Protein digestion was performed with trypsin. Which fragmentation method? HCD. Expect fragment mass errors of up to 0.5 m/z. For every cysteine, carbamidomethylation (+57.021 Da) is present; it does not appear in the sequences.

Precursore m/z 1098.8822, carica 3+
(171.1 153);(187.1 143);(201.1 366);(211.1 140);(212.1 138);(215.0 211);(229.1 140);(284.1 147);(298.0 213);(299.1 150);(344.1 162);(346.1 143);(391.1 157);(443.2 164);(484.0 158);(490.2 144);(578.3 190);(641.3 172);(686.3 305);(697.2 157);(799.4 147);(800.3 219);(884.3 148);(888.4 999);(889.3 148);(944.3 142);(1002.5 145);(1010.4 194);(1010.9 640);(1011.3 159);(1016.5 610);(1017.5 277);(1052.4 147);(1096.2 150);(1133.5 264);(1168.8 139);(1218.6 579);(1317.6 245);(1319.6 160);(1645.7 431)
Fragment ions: 888.4 (y7), 1016.5 (y8), 1218.6 (y10), 1317.6 (y11), 1645.7 (y14), 1010.9 (y18^2), 1133.5 (y20^2), 1168.8 (y21^2), 1319.6 (y25^2), 229.1 (b2), 443.2 (b4), 211.1 (b2-18), 641.3 (b6-17), 697.2 (b7-18), 686.3 (b15-18^2), 201.1 (a2), 889.3 (y7 isotope), 1017.5 (y8 isotope)
Best candidate: EVVDTNGAGDAFVGGFLSQLVSDKPLTECIR (0.90)
Modified residues: only the fixed ones
Elemental formula: C143H228N38O49S
Calculated mass: 3293.6238 Da
Precursor error: +0.3 ppm
Share of listed intensity explained: 63%
Cleavages seen: 11 of 30
Residues the ladder does not order: E1-V2, V3-D4, T5-N6, G7-D10, F12-V13, G14-L17, S18-L20, S22-D23, P25-R31